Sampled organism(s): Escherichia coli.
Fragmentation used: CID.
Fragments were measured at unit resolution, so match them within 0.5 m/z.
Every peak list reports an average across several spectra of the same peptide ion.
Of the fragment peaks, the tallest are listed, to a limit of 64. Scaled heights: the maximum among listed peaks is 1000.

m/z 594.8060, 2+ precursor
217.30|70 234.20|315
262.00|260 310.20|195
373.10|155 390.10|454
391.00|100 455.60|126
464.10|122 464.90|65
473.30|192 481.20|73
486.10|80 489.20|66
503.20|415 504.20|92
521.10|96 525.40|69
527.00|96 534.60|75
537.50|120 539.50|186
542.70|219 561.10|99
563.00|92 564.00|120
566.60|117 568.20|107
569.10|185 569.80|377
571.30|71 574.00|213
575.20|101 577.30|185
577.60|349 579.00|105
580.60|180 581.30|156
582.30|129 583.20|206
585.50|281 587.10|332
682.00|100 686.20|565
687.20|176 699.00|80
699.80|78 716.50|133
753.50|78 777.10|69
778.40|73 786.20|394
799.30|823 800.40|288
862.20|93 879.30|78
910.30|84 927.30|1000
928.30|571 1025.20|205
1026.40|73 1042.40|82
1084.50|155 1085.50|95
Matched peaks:
mz,ion
310.20,y2+
587.10,y4+
686.20,y5+
799.30,y6+
927.30,y7+
464.10,y7++
262.00,b2+
390.10,b3+
503.20,b4+
879.30,b7+
1042.40,b8+
373.10,b3-NH3+
486.10,b4-NH3+
234.20,a2+
391.00,b3+ iso1
504.20,b4+ iso1
687.20,y5+ iso1
800.40,y6+ iso1
928.30,y7+ iso1
First choice: NFQLVNYYK
Confidence: 0.99
Molecular formula: C57H81N13O15
Calculated monoisotopic mass: 1187.5975 Da
Explained intensity: 49%